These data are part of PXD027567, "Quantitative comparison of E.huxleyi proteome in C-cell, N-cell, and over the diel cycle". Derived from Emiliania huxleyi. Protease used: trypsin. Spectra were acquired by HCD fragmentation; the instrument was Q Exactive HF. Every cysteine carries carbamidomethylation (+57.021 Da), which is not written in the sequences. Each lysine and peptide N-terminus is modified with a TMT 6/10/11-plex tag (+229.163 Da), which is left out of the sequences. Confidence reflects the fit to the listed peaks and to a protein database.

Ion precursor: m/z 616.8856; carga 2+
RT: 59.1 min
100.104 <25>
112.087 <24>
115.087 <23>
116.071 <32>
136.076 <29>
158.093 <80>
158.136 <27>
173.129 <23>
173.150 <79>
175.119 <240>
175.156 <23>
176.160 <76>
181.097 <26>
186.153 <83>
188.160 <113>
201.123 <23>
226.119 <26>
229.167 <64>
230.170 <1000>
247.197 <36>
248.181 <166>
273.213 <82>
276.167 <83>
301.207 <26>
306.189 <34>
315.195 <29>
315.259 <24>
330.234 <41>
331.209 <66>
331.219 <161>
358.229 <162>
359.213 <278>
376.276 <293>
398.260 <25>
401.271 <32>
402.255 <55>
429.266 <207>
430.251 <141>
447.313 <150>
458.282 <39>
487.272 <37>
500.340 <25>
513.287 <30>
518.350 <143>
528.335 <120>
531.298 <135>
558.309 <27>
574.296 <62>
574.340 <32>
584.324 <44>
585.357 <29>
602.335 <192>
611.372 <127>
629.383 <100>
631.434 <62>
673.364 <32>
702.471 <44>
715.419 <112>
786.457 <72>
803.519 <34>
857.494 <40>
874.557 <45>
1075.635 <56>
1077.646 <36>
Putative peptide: EATALAAK, 0.99
Error: +2.0 ppm; Matched intensity: 56%; Bond coverage: 7 of 7; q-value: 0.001; Protein match: Uncharacterized protein (EMIHUDRAFT_435303, R1CRC7); Species: Emiliania huxleyi
Ion assignments:
230.170,whole tag
331.219,a1
359.213,b1
376.276,y1
429.266,y7-NH3++
430.251,b2
447.313,y2
500.340,y3-H2O
513.287,b3-H2O
518.350,y3
531.298,b3
574.340,a4
584.324,b4-H2O
602.335,b4
631.434,y4
702.471,y5
715.419,b5
786.457,b6
803.519,y6
857.494,b7
874.557,y7